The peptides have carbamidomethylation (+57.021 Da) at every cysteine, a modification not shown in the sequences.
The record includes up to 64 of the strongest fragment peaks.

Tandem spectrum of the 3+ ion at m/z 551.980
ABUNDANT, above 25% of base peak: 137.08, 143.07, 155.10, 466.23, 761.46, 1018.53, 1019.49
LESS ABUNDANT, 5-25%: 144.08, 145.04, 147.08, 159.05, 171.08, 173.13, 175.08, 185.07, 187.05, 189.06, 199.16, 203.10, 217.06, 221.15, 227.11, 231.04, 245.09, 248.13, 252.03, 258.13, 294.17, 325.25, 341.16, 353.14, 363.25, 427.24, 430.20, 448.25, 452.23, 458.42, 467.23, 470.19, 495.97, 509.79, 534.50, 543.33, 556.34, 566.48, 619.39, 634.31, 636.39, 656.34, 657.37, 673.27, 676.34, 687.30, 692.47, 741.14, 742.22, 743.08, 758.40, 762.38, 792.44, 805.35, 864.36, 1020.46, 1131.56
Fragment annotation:
mz,ion
137.08,y(1)-H2O+
143.07,a(2)+
155.10,y(1)+
159.05,imm W
171.08,b(2)+
258.13,b(3)+
341.16,y(3)+
452.23,y(4)-H2O+ or y(7)-H2O++
470.19,y(4)+
509.79,y(8)++
566.48,y(9)++
619.39,b(6)-NH3+
634.31,y(10)++
636.39,b(6)+
656.34,y(5)+
792.44,y(6)+
1018.53,y(8)+
1019.49,y(8)+ isotope
1131.56,y(9)+
Assignment: GLSEK[Label:13C(6)15N(2)]LPEK[Label:13C(6)15N(2)]WESVK[Label:13C(6)15N(2)]
Reliability: firm, 99%
PTMs: a heavy SILAC label on K5, a heavy SILAC label on K9 and a heavy SILAC label on K14 | Calculated mass: 1652.9200 Da | Intensity explained: 49% | Bond coverage: 10 of 13 | Source protein: Ribosomal L1 domain-containing protein 1 (RSL1D1, O76021) | Position in protein: 236-249 | Species: Homo sapiens

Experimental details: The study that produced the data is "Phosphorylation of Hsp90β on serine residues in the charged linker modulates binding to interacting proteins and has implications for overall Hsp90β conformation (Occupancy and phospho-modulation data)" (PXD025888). The biological material was derived from Homo sapiens. Analysis was carried out on Orbitrap Fusion. MS2 resolution: low (0.5 m/z tolerance).